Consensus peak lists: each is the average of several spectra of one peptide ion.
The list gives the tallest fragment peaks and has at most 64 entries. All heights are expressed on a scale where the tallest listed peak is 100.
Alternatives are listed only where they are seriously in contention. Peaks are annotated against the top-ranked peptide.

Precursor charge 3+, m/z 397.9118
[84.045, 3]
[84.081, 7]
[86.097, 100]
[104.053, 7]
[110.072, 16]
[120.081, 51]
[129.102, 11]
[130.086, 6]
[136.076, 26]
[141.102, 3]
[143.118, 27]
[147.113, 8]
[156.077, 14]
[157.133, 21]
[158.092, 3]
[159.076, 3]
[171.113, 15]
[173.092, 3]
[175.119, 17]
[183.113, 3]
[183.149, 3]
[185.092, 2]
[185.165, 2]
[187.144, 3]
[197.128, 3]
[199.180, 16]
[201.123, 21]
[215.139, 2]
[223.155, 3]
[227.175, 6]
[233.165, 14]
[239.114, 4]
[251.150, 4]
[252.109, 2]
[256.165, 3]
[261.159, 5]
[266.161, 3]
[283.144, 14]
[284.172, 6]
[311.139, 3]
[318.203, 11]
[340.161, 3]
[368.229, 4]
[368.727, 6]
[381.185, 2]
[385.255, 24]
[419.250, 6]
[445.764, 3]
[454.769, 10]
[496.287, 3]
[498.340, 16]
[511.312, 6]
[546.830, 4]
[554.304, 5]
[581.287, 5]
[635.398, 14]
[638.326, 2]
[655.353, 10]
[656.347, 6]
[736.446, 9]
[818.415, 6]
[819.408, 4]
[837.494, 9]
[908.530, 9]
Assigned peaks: 86.097 (immonium L/I), 110.072 (immonium H), 143.118 (a2+), 158.092 (y1-NH3+), 171.113 (b2+), 173.092 (int(AT)), 175.119 (y1+), 223.155 (int(HL-CO)), 239.114 (int(TH)), 251.150 (int(HL)), 256.165 (int(ALA)), 318.203 (y5++), 340.161 (int(TTH)), 368.229 (y3-NH3+), 368.727 (y6++), 385.255 (y3+), 419.250 (y7++), 445.764 (y8-H2O++), 454.769 (y8++), 498.340 (y4+), 511.312 (y9++), 546.830 (y10++), 635.398 (y5+), 736.446 (y6+), 837.494 (y7+), 908.530 (y8+)
Top hit: VALATTHLPLR [99%]
Modified residues: none
Molecular formula: C54H94N16O14
Theoretical neutral mass: 1190.7135 Da
Intensity explained: 51%
Protein match: 4-hydroxythreonine-4-phosphate dehydrogenase (pdxA, P19624)
Position in protein: 160-170
Species: Escherichia coli
Residues whose order the peaks leave open: P9-L10

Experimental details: organism=Escherichia coli. The technique used to fragment the peptides was HCD.